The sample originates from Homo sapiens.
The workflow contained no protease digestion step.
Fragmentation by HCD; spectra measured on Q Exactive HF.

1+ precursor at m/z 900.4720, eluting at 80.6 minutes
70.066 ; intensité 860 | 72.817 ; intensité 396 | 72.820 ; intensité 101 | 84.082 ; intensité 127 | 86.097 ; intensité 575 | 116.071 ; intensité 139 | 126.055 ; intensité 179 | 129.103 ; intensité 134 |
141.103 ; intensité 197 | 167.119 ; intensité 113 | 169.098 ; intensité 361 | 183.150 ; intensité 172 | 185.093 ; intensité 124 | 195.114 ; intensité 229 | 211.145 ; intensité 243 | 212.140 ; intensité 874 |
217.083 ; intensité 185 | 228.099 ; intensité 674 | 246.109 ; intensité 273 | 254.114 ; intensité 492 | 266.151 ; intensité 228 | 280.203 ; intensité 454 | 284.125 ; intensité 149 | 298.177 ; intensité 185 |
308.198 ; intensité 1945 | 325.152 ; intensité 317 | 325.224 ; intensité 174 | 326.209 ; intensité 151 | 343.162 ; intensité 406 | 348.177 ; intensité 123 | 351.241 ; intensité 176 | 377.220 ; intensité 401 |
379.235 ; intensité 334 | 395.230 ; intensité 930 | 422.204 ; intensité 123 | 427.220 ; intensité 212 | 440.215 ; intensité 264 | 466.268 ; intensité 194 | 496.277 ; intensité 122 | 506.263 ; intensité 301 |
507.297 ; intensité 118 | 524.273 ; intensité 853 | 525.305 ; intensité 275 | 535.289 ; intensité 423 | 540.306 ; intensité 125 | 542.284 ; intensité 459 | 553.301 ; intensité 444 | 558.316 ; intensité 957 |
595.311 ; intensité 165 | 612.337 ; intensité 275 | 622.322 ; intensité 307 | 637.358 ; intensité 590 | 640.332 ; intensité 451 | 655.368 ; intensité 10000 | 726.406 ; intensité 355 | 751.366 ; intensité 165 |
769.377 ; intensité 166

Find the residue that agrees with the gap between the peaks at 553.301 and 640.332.
Difference 87.031, in line with serine (S) (residue mass 87.032).

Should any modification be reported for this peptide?
No modifications to list.

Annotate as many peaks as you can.
348.177 [y3 +SEL], 558.316 [y5 +PL], 655.368 [y6 +P], 726.406 [y7 +A], 246.109 [b3 +SSA], 343.162 [b4 +P], 440.215 [b5 +P], 553.301 [b6 +L], 640.332 [b7 +S], 769.377 [b8 +E], 540.306 [y5-H2O], 637.358 [y6-H2O], 325.152 [b4-H2O], 422.204 [b5-H2O], 535.289 [b6-H2O], 622.322 [b7-H2O], 751.366 [b8-H2O], 525.305 [a6], 612.337 [a7], 141.103 [internal AP-CO], 167.119 [internal PP-CO], 169.098 [internal AP], 183.150 [internal PL-CO], 195.114 [internal PP], 211.145 [internal PL], 217.083 [internal SE], 266.151 [internal APP], 298.177 [internal PLS], 308.198 [internal PPL], 379.235 [internal APPL], 395.230 [internal PPLS], 427.220 [internal PLSE], 524.273 [internal PPLSE], 70.066 [P immonium], 86.097 [L/I immonium]

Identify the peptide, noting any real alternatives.
SSAPPLSEL, 99%

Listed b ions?
b3, b4, b5, b6, b7 and b8.

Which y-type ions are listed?
y3, y5, y6 and y7.

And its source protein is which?
Phosphoinositide 3-kinase regulatory subunit 4 (PIK3R4, Q99570), residues 1227 to 1235.

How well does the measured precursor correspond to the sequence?
The expected m/z is 900.4673, making the error +5.2 ppm.